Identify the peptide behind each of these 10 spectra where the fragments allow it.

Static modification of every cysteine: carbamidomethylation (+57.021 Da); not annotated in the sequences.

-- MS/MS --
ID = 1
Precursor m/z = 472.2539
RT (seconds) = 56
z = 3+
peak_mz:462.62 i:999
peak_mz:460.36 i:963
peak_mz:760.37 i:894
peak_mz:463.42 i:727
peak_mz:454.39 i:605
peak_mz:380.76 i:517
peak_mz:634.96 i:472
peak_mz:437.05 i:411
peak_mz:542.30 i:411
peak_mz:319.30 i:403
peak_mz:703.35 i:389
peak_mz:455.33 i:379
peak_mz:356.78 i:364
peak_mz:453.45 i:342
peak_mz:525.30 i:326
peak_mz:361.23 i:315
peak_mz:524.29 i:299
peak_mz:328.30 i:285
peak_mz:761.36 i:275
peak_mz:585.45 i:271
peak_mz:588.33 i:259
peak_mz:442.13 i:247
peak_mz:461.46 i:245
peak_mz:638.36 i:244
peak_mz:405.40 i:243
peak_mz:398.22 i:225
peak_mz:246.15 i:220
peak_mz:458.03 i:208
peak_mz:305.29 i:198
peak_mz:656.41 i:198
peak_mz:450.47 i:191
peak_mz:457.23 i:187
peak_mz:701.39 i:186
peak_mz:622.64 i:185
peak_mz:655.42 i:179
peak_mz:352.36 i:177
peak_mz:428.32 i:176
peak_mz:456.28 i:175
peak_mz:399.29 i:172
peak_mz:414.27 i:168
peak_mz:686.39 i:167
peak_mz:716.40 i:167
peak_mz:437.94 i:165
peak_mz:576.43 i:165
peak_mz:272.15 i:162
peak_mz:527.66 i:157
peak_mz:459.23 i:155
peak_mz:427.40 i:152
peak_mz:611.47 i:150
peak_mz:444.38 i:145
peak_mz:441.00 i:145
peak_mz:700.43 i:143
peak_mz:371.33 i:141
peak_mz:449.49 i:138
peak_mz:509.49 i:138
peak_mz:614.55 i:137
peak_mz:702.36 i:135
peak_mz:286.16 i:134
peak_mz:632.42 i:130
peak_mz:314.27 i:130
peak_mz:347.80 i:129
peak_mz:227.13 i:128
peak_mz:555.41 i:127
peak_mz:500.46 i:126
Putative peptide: VANLGSLGDQVN(+0.98)VK
Probability correct: 95%
Chemical formula: C60H103N17O22
Measured neutral mass: 1413.740 Da
Interpreted peaks: y2 (246.15), b7-18(2+) (319.30), b7(2+) (328.30), b8(2+) (356.78), y3 (361.23), y7(2+) (380.76), b4 (398.22), b9(2+) (414.27), y8(2+) (437.05), y4 (460.36), y4 M+1 (461.46), y10(2+) (509.49), b6-18 (524.29), b6-17 (525.30), b6 (542.30), b12(2+) (585.45), y5 (588.33), b13(2+) (634.96), b7 (655.42), y6 (703.35), y7 (760.37), y7 M+1 (761.36)

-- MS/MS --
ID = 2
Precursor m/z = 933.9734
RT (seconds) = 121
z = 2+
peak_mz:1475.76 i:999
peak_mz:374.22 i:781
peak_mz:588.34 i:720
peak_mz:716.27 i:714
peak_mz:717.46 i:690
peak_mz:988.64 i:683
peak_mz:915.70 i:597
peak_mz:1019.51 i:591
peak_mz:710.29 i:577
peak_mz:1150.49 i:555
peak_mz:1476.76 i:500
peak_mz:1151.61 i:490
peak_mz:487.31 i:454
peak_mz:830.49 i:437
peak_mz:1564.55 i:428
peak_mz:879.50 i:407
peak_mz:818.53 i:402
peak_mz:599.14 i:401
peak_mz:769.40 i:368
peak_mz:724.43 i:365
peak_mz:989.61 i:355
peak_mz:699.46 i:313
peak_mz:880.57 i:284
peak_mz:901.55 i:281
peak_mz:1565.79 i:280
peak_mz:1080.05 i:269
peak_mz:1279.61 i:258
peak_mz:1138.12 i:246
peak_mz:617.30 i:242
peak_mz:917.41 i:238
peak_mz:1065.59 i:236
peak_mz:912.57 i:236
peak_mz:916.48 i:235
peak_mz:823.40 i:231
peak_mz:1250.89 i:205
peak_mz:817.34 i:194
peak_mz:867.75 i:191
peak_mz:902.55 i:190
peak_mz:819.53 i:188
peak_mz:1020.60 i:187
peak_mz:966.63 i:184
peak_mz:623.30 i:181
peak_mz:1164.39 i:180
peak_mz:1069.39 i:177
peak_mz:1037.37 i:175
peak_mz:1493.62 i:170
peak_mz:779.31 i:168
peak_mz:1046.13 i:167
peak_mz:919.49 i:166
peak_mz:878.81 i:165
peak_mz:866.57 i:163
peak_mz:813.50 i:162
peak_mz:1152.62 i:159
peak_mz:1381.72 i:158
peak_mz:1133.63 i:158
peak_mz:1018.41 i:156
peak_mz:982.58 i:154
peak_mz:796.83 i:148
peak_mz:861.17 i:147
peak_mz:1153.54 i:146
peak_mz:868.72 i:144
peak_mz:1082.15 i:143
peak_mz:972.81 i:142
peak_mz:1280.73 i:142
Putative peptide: (+27.99)-STAESIVYSALETLAQR
Probability correct: 40%
Alternatives: STAES(+27.99)IVYSALETLAQR, probability 15%; S(+27.99)TAESIVYSALETLAQR, probability 15%; ST(+27.99)AESIVYSALETLAQR, probability 15%
The site of the modification is ambiguous.
Measured neutral mass: 1865.932 Da
Interpreted peaks for the first candidate: y3 (374.22), y4 (487.31), y5 (588.34), b6 (617.30), b7 (716.27), y7-17 (813.50), y7 (830.49), b8 (879.50), b8 M+1 (880.57), y8 (901.55), y8 M+1 (902.55), y9 (988.64), y9 M+1 (989.61), b10-18 (1019.51), b10-18 M+1 (1020.60), b10 (1037.37), y10-18 (1133.63), b11 (1150.49), y10 (1151.61), y10 M+1 (1152.62), b12 (1279.61), b12 M+1 (1280.73), b14-18 (1475.76), b14-18 M+1 (1476.76), b14 (1493.62)

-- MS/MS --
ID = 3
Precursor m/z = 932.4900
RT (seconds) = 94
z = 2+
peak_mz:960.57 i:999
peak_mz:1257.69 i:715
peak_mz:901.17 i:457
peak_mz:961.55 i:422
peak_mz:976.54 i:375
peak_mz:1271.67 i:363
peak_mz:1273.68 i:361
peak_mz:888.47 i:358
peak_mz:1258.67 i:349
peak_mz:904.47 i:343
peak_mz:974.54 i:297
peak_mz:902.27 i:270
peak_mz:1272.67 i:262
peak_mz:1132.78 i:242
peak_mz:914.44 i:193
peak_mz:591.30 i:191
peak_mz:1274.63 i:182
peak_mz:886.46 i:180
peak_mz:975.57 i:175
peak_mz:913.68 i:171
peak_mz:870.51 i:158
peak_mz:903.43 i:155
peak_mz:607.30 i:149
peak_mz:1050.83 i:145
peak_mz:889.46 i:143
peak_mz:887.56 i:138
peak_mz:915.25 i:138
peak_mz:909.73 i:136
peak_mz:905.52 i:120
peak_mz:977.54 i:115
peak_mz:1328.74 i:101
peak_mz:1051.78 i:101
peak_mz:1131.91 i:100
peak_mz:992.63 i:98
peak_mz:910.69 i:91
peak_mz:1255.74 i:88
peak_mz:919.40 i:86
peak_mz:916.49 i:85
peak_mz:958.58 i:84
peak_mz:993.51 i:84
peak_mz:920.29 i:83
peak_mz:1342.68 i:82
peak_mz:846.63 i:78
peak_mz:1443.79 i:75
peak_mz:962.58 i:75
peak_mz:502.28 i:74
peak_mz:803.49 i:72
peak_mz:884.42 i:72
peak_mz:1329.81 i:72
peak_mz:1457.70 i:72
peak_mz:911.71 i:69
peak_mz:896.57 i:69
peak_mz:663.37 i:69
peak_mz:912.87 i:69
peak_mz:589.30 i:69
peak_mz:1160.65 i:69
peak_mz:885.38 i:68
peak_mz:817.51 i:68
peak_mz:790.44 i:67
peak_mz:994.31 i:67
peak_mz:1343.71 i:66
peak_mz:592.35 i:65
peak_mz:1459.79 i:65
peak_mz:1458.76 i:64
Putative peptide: no reliable match
Measured neutral mass: 1862.965 Da

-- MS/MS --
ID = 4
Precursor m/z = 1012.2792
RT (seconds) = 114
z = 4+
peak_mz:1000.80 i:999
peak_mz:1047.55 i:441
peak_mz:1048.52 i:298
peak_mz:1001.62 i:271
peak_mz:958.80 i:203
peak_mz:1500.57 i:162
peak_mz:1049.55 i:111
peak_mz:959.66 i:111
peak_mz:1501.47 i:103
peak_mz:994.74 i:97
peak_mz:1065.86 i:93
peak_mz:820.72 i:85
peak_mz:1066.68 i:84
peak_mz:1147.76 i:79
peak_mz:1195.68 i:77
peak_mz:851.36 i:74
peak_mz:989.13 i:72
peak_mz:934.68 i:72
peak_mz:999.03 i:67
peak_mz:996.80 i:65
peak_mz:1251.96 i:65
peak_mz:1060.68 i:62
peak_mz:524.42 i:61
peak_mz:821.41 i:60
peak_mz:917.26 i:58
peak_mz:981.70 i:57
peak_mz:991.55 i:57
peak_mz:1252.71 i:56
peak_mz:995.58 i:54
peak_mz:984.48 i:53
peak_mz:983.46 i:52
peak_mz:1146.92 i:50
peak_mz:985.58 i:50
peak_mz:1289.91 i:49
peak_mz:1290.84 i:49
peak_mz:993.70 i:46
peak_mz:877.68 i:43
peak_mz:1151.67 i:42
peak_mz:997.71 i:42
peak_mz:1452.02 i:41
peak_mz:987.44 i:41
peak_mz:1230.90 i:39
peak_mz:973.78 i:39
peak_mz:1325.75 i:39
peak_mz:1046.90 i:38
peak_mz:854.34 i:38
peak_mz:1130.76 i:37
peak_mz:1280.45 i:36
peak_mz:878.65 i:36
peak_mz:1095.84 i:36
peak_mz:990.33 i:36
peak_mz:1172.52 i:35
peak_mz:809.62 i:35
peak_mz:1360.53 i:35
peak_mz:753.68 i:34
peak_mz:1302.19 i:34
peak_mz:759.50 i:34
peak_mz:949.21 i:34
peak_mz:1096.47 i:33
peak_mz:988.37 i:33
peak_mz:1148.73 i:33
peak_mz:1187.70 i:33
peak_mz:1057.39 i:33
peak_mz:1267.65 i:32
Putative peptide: (+42.01)-ILDAHMQPVPPGVAGDLYLTGIQLAQGYLGRPDLTASR
Probability correct: 30%
Measured neutral mass: 4045.088 Da
Interpreted peaks: y7 (759.50), b16(2+) (820.72), b7 (851.36), y18(2+) or b18(2+) (958.80), y29-18(3+) (994.74), y29(3+) (1000.80), b9 (1047.55), b9 M+1 (1048.52), y20(2+) or b20(2+) (1065.86), y24(2+) (1289.91), y28(2+) (1452.02), y29(2+) (1500.57)

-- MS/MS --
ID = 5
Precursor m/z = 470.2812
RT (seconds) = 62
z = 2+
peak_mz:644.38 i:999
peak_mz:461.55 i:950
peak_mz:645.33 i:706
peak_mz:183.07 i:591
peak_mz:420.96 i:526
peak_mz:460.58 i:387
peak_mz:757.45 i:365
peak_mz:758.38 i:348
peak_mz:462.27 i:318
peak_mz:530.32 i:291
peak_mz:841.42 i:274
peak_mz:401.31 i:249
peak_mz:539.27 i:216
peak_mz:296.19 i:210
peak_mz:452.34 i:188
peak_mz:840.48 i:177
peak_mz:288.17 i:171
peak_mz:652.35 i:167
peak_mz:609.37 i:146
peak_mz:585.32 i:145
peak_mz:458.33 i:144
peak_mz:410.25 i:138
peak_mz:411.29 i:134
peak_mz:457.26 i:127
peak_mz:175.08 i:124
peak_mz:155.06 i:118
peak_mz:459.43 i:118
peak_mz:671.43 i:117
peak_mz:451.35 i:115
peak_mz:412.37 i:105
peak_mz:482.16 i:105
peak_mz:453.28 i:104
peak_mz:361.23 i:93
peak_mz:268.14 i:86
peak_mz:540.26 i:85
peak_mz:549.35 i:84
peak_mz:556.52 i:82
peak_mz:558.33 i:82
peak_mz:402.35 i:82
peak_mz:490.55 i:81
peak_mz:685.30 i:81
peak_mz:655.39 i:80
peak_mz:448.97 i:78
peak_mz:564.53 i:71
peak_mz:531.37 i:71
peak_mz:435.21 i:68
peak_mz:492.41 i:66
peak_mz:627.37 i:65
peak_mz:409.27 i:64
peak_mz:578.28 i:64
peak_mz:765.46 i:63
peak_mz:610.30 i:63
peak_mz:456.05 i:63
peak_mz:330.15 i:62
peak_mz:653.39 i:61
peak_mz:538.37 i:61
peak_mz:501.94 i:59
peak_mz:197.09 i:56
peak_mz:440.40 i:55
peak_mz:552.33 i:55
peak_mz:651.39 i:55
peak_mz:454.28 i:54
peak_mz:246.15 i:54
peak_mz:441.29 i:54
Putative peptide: unassigned
Measured neutral mass: 938.548 Da

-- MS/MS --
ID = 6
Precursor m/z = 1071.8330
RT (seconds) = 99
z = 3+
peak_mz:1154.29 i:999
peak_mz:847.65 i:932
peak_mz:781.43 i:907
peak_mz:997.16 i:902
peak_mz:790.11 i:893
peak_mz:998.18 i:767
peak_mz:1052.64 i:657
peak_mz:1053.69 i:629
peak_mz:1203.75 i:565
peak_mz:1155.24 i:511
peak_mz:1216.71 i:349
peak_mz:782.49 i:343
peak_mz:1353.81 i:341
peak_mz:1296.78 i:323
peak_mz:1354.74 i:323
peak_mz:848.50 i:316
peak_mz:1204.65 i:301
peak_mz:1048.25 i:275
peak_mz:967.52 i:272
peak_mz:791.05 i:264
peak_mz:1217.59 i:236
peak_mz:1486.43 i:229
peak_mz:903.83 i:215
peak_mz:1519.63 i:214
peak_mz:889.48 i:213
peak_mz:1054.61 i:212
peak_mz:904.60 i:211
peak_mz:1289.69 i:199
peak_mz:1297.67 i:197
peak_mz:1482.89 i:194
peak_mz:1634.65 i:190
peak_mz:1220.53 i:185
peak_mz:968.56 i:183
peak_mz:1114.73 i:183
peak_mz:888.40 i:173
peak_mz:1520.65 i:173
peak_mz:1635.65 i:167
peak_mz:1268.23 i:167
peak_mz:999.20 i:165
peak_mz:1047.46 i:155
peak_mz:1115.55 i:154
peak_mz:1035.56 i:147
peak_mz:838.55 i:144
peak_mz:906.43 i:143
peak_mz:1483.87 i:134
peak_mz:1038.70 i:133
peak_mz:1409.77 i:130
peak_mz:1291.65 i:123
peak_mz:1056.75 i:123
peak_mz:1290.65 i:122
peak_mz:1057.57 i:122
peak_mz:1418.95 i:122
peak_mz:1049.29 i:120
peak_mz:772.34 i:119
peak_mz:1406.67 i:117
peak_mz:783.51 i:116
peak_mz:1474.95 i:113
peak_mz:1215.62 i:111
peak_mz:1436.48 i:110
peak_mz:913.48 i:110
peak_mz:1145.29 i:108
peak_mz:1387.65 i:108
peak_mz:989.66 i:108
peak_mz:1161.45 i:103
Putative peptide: FTEENGEVWQWIDPEHTFGEPPIADLR isolated at M+1
Probability correct: 90%
Chemical formula: C147H206N36O46
Measured neutral mass: 3212.477 Da (M+1 peak)
Interpreted peaks: y7 (781.43), y7 M+1 (782.49), y14(2+) (790.11), y15(2+) (847.65), b8-18 (888.40), y16(2+) (903.83), b8 (906.43), y9 (967.52), y9 M+1 (968.56), y17(2+) (997.16), y10 or b18-18(2+) (1114.73), y19(2+) (1154.29), y20(2+) (1203.75), y11 (1215.62), b20(2+) (1216.71), b10 (1220.53), y21(2+) (1268.23), y22(2+) (1296.78), y23(2+) (1353.81), b11 (1406.67), y25(2+) (1482.89), b12 or b26(2+) (1519.63), b13 (1634.65), b13 M+1 (1635.65)

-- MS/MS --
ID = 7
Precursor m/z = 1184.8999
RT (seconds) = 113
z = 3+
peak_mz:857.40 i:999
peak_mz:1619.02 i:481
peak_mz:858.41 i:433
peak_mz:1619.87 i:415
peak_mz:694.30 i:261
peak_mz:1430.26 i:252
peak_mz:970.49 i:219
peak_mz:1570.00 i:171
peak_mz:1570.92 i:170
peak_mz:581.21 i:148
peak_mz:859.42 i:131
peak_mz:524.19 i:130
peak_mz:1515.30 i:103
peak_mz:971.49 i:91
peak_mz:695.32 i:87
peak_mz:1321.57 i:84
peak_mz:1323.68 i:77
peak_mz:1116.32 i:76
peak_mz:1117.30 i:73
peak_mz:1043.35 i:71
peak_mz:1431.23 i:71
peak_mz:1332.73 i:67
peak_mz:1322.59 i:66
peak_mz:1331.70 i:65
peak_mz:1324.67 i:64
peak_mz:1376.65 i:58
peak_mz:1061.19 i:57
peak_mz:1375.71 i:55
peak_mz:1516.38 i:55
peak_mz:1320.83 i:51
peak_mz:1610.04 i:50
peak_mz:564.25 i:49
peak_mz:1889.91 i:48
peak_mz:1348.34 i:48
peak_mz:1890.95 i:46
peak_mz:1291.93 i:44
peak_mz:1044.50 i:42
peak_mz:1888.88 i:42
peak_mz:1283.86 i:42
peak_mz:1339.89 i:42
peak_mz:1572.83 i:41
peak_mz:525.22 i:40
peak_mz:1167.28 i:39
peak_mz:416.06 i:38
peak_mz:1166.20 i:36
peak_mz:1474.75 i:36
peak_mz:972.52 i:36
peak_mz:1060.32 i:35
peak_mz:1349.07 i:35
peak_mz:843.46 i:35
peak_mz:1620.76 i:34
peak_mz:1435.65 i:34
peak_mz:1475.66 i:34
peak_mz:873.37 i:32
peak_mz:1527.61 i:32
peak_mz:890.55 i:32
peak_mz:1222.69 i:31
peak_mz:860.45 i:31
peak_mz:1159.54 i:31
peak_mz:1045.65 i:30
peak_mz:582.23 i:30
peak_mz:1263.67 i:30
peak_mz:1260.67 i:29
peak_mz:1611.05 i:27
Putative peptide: EANNLGIPVFAIVDTN(-17.03)SDPDGVDFVIPGNDDAIR
Probability correct: 15%
Alternatives: EANN(-17.03)LGIPVFAIVDTNSDPDGVDFVIPGNDDAIR, probability 10%; EAN(-17.03)NLGIPVFAIVDTNSDPDGVDFVIPGNDDAIR, probability 5%
The site of the modification is ambiguous.
Measured neutral mass: 3551.678 Da
Interpreted peaks for the first candidate: b5-18 (524.19), b6-18 (581.21), b7-18 (694.30), y8 (857.40), y8 M+1 (858.41), b9-18 (890.55), y9 (970.49), y9 M+1 (971.49), b12-17 (1222.69), b13-17 (1321.57), b13-17 M+1 (1322.59), y12 (1331.70), y12 M+1 (1332.73)

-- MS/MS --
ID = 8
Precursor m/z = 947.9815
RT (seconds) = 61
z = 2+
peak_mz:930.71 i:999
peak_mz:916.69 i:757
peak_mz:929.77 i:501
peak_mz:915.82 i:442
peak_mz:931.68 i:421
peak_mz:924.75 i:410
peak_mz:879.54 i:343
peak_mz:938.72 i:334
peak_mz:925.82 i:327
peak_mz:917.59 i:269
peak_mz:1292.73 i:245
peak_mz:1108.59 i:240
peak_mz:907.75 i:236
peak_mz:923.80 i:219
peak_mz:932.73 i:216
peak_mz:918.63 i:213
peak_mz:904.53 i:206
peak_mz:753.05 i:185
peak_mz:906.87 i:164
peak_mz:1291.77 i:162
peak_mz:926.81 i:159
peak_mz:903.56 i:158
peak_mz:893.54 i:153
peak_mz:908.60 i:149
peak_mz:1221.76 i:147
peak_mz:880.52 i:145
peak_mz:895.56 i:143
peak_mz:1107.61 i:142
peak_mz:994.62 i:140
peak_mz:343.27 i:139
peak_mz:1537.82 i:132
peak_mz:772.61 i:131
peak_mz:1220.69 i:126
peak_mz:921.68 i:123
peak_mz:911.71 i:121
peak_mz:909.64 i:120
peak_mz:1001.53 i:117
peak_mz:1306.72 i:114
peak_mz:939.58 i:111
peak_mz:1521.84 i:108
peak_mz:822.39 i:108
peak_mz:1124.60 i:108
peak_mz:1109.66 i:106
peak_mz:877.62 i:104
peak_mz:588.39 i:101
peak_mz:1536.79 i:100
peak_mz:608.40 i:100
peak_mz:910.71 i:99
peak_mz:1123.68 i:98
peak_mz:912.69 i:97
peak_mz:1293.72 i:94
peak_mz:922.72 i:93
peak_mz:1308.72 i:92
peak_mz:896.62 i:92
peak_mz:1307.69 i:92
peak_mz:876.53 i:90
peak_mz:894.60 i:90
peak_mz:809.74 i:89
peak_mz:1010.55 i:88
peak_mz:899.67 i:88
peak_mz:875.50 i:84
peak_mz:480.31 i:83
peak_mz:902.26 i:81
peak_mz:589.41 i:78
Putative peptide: no peptide assigned
Measured neutral mass: 1893.948 Da

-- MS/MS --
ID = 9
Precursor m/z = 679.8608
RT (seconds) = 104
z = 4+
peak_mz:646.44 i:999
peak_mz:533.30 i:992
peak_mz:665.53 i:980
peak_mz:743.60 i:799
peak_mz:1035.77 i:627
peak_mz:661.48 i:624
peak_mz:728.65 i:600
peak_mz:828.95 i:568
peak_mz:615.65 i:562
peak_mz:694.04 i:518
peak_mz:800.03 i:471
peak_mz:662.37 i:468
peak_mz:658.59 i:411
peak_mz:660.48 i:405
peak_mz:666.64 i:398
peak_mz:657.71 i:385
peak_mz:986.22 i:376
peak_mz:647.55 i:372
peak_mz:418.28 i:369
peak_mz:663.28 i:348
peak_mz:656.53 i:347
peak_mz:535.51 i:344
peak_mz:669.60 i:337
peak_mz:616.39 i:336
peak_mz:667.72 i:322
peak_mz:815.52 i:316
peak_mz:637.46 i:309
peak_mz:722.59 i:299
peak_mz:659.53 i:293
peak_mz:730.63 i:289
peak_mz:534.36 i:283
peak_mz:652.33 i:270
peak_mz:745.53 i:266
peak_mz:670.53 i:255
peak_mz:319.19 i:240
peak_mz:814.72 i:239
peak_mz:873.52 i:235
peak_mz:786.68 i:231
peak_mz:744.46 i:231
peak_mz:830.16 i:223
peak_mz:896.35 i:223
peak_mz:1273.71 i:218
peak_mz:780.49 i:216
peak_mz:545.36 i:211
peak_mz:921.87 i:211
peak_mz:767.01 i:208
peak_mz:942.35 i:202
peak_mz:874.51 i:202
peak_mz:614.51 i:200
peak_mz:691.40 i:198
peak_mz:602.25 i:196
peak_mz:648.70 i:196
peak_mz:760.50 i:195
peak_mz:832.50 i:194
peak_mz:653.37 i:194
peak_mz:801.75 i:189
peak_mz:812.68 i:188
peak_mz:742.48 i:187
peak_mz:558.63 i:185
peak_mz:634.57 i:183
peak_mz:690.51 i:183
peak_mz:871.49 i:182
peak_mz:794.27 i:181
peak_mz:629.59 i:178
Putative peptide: LTGFLNNITLGELVNNQEVLDVSGR isolated at M+1
Probability correct: 95%
Chemical formula: C118H195N33O40
Measured neutral mass: 2715.414 Da (M+1 peak)
Interpreted peaks: y3 (319.19), y4 (418.28), y5 (533.30), y5 M+1 (534.36), b12(2+) (637.46), y6 or b6 (646.44), y12(2+) (665.53), b13(2+) (694.04), b7-18 (742.48), b14(2+) (743.60), y7 (745.53), b7 (760.50), y14(2+) (786.68), y16(2+) (871.49), b8 (873.52), b17(2+) or y17(2+) (921.87), b18(2+) (986.22), y19(2+) or b19(2+) (1035.77), b12 (1273.71)

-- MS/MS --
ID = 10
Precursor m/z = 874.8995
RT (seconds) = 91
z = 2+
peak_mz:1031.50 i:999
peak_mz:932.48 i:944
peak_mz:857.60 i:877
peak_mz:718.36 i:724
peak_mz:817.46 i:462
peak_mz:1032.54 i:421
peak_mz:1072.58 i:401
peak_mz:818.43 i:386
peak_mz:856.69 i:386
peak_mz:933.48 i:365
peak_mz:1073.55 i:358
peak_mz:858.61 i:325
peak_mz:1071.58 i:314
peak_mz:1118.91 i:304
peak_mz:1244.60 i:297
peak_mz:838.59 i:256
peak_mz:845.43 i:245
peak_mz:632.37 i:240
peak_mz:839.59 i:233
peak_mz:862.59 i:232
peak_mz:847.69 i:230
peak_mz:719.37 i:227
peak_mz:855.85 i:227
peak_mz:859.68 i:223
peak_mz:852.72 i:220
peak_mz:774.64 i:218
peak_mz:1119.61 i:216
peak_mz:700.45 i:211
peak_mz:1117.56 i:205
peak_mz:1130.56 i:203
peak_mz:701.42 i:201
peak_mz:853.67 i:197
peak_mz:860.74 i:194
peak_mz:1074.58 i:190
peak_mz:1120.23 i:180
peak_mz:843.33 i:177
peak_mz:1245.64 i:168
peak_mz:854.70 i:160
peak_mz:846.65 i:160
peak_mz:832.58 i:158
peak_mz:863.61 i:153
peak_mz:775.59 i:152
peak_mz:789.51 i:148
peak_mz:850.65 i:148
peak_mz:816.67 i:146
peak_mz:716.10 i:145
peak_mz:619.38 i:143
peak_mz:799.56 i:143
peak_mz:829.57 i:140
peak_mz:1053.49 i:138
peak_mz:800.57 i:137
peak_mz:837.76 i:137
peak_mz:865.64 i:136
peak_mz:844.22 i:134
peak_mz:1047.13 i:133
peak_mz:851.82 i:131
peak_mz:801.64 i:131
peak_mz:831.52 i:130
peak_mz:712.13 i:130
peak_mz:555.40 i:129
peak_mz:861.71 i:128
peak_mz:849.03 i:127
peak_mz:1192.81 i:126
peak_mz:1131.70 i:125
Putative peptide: (+42.01)-EFWNVVNWDEAAAR
Probability correct: 80%
Measured neutral mass: 1747.784 Da
Interpreted peaks: b4 (619.38), y6 (632.37), b5-18 (700.45), y12(2+) (716.10), b5 (718.36), b5 M+1 (719.37), y13(2+) or a6 (789.51), b6 (817.46), y7 (818.43), y8 (932.48), y8 M+1 (933.48), y9 (1031.50), y9 M+1 (1032.54), b8 (1117.56), y10 (1130.56), y10 M+1 (1131.70), y11 (1244.60), y11 M+1 (1245.64)

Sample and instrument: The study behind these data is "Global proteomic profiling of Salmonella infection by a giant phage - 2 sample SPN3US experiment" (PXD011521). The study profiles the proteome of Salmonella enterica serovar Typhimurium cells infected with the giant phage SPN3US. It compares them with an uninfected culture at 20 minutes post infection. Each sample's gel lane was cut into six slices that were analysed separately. Digestion of the proteins employed trypsin. The spectra were recorded on LTQ Orbitrap Velos. Fragment masses are of low resolution, good to about 0.5 m/z.